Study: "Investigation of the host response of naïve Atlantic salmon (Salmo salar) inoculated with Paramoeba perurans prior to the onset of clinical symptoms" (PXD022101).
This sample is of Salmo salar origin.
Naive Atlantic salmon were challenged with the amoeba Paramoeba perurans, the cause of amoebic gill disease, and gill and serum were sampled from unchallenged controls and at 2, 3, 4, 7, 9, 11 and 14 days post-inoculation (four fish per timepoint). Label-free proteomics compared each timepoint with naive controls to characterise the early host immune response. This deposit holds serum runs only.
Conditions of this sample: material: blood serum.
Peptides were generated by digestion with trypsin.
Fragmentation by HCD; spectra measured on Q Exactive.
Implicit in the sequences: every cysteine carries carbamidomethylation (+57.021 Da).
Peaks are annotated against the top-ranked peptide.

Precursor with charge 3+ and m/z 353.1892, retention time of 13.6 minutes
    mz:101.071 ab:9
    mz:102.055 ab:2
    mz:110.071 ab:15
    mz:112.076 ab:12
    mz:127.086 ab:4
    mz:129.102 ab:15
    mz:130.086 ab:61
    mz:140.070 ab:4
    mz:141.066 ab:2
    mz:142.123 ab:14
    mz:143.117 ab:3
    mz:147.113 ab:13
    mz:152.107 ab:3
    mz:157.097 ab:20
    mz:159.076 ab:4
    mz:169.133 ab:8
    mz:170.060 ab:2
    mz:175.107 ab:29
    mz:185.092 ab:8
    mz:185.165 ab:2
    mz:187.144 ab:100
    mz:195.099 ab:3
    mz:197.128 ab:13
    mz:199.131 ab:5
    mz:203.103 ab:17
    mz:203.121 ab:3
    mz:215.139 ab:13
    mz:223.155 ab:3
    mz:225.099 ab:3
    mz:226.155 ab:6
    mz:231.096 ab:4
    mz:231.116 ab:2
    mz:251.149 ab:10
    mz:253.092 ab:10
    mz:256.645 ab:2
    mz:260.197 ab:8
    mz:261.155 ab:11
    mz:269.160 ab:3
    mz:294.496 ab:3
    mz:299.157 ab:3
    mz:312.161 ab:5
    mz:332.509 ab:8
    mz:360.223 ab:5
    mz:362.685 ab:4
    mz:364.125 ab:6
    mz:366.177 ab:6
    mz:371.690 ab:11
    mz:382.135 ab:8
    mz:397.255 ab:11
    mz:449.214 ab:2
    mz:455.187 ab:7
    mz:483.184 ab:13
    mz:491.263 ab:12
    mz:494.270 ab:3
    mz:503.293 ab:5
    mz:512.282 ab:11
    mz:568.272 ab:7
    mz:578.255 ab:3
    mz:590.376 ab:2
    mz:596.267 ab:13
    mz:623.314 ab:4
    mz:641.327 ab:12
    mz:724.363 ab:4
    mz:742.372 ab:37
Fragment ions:
y1 +K: 147.113
y2 +L: 260.197
y3 +H: 397.255
y3^2: 199.131
y4 +D: 512.282
y4^2: 256.645
y5 +E: 641.327
y6 +T: 742.372
y6^2: 371.690
b2 +TT: 203.103
y1-H2O: 129.102
y1-NH3: 130.086
y4-H2O: 494.270
y5-H2O: 623.314
y5-H2O^2: 312.161
y6-H2O: 724.363
y6-H2O^2: 362.685
b2-H2O: 185.092
a2: 175.107
internal TI-CO: 187.144
internal TI-H2O: 197.128
internal TI: 215.139
internal HL-CO: 223.155
internal DH-CO: 225.099
internal TE: 231.096
internal HL: 251.149
internal DH: 253.092
internal EDH-H2O: 364.125
internal DHL: 366.177
internal EDH: 382.135
internal TEDH: 483.184
imm E: 102.055
imm H: 110.071
Proposed peptide: TTITEDHLK
Est. probability: 0.99
Modifications: none | Calculated mass: 1056.5451 Da | Mass error: +0.6 ppm | Matched intensity: 72% | Bond coverage: 7 of 8 | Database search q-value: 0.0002 | Observed mass: 1056.546 Da | Residues the ladder does not order: none